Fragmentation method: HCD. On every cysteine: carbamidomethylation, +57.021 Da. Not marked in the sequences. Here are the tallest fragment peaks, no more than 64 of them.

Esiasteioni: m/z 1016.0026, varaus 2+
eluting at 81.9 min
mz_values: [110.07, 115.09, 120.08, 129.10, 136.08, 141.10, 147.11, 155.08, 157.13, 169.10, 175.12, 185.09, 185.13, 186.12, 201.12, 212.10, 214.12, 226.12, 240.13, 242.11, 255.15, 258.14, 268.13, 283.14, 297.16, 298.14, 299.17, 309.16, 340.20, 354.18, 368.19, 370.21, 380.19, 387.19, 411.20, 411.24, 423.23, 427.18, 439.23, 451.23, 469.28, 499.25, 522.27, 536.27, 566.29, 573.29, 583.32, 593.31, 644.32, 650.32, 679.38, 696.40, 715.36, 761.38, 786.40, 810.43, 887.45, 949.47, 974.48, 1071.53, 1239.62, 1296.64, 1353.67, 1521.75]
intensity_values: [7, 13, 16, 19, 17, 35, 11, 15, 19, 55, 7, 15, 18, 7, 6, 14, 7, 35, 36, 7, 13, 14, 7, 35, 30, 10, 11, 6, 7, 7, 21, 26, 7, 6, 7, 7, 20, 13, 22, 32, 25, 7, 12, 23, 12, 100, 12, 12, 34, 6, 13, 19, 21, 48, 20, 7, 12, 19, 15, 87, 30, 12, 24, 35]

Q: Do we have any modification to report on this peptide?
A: No.

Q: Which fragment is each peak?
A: {"147.11": "y1", "573.29": "y5", "644.32": "y6", "715.36": "y7", "786.40": "y8", "887.45": "y9", "974.48": "y10", "1071.53": "y11", "1239.62": "y13", "1296.64": "y14", "1353.67": "y15", "1521.75": "y17", "761.38": "y17 2+", "169.10": "b2", "240.13": "b3", "368.19": "b5", "439.23": "b6", "129.10": "y1-H2O", "258.14": "y2-H2O", "387.19": "y3-H2O", "141.10": "a2", "340.20": "a5", "411.24": "a6", "155.08": "internal-GP", "185.09": "internal-PS", "212.10": "internal-GGP", "214.12": "internal-AAA", "226.12": "internal-PAG", "283.14": "internal-PAGG", "297.16": "internal-PAAG", "298.14": "internal-PAE", "380.19": "internal-PAGGP", "427.18": "internal-PAEE", "451.23": "internal-PAGGPA", "499.25": "internal-PSTAAA"}

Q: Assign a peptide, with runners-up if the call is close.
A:
1. APAAGAAPAGGPAPSTAAAPAEEK	90%

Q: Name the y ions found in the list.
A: y1, y5, y6, y7, y8, y9, y10, y11, y13, y14, y15 and y17.